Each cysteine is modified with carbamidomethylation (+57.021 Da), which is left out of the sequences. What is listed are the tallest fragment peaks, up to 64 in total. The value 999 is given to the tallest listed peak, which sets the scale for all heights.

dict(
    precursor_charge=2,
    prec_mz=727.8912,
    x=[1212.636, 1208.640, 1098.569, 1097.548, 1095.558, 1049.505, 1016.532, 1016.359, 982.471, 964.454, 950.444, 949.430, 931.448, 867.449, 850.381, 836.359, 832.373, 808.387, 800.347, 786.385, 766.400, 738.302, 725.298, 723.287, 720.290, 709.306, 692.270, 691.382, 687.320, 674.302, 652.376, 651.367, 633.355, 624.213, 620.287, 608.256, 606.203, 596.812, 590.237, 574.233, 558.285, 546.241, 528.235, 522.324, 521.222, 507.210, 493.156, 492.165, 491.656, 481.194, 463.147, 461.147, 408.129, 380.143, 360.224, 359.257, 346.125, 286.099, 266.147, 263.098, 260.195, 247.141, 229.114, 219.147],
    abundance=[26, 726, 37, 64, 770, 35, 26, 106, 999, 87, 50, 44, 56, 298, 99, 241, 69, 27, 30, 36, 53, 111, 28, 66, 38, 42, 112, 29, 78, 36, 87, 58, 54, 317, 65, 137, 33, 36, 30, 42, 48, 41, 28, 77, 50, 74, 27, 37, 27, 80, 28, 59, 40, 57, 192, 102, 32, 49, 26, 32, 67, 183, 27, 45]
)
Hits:
1) FVILDTDEYVLK, probability 99%
Mods: none
Elemental formula: C69H107N13O21
Error: -1.8 ppm
Matched intensity: 56%
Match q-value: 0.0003
From protein: EF-hand domain-containing protein 1 (Efhc1, Q9D9T8)
Species: Mus musculus
Precursor neutral mass: 1453.768 Da
Labelled peaks: 982.47 -> y8+; 1095.56 -> y9+; 1208.64 -> y10+; 867.45 -> y7+; 360.22 -> b3+; 247.14 -> b2+; 964.45 -> y8-H2O+; 522.32 -> y4+; 507.21 -> internal DEYV; 260.20 -> y2+; 461.15 -> internal DTDE; 651.37 -> y5+; 633.36 -> y5-H2O+; 766.40 -> y6+; 219.15 -> a2+; 346.13 -> internal TDE

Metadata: The material is from Mus musculus. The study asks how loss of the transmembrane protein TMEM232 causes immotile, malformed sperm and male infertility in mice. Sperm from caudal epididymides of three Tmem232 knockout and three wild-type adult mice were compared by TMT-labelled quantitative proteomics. Experimental condition: material: sperm from caudal epididymis; time: 8 weeks old; multiplexed genotypes: Tmem232 knockout and wild type. Enzyme: trypsin. Tandem mass spectra were obtained on timsTOF Pro. The software merged each recognised isotope cluster into one peak at charge 1.